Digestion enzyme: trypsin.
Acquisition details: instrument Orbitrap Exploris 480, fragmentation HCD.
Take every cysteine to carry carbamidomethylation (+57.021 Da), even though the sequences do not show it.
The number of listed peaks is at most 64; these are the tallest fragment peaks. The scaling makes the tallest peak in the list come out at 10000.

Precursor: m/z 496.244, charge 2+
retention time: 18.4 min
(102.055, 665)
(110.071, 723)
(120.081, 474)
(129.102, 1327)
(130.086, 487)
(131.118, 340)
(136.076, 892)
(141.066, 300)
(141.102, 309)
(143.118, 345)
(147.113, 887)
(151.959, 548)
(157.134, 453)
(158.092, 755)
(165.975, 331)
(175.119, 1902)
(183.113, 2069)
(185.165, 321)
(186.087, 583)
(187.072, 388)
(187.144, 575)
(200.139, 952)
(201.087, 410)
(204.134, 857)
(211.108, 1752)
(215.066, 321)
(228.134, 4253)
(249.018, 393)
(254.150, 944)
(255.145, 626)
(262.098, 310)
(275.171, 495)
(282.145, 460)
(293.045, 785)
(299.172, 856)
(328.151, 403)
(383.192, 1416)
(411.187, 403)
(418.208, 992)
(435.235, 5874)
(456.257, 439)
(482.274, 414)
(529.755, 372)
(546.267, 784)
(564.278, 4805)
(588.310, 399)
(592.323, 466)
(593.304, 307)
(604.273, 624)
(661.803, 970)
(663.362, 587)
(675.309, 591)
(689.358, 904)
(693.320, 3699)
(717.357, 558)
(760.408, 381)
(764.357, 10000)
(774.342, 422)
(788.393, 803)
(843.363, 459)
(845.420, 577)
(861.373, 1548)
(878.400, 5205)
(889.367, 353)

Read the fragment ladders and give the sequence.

Given a precursor m/z of 496.244 and a charge of 2+, the neutral mass equals 990.473 Da.

y-ion series, C-terminus onward, starting at 19.018 (water plus a proton):
y1 175.119: +156.101 = R
y3 435.235: +260.116 = perhaps L/I + M(+15.99), or P + Y (order unknown)
y4 564.278: +129.043 = E
y5 693.320: +129.042 = E
y6 764.357: +71.037 = A
y7 878.400: +114.043 = N
Last y ion to whole peptide (MH+): 113.08 = L/I

b series, read from the N-terminus, beginning at a proton (1.007):
b2 228.134: +227.127 = perhaps A + R, or L/I + N, or Q + V (order unknown)
b3 299.172: +71.038 = A

What the steps support is LNAEE(260.116 Da)R; they leave the rest open. Each L may be isoleucine.

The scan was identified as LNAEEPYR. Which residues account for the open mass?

PY weighs 260.116, for the gap of 260.116.
The peptide's calculated mass is 990.477 Da.

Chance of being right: 99%
Peak annotations: Imm-E at 102.06, Imm-Y at 136.08, y1-NH3 at 158.09, y1 at 175.12, internal-NA at 186.09, a2 at 200.14, internal-AE at 201.09, b2-NH3 at 211.11, b2 at 228.13, b3-NH3 at 282.15, b3 at 299.17, b4-NH3 at 411.19, y3-NH3 at 418.21, y3 at 435.24, y4-H2O at 546.27, y4 at 564.28, y5-H2O at 675.31, y5 at 693.32, y6 at 764.36, y7-NH3 at 861.37, y7 at 878.40